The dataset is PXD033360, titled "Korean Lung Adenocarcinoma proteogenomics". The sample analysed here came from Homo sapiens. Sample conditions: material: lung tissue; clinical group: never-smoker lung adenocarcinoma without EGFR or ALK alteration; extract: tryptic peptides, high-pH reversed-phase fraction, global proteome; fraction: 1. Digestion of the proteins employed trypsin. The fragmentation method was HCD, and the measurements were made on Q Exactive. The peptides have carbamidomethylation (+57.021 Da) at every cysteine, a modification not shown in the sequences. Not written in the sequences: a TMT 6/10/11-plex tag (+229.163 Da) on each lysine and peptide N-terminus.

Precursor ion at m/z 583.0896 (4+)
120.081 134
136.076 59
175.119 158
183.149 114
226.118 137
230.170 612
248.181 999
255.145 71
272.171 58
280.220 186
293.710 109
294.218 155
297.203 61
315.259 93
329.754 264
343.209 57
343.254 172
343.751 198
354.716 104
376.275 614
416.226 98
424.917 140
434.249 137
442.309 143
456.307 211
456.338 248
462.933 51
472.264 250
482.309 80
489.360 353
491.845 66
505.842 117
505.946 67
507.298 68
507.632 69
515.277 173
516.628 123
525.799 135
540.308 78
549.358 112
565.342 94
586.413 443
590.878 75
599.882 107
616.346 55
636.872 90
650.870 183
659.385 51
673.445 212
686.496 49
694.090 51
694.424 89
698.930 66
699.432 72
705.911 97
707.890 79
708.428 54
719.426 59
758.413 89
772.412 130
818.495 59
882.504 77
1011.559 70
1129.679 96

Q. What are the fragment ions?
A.
y1 +K: 376.275
y2 +L: 489.360
y3 +P: 586.413
y3 2+: 293.710
y4 +S: 673.445
b1 +I: 343.254
b2 +L: 456.338
b3 2+ +H: 297.203
b4 +D: 708.428
b4 2+: 354.716
b7 2+ +ADR: 525.799
b9 2+ +IH: 650.870
b9 3+: 434.249
b10 2+ +N: 707.890
b10 3+: 472.264
b11 2+ +E: 772.412
b11 3+: 515.277
a1: 315.259
cleaved tag: 230.170

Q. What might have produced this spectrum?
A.
#1 ILHDADRIHNELSPLK - firm

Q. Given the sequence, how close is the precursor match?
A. That is an error of -1.1 ppm, since the calculated m/z is 583.0903.

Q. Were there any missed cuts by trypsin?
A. The missed-cleavage count is 1, with no cut after R7.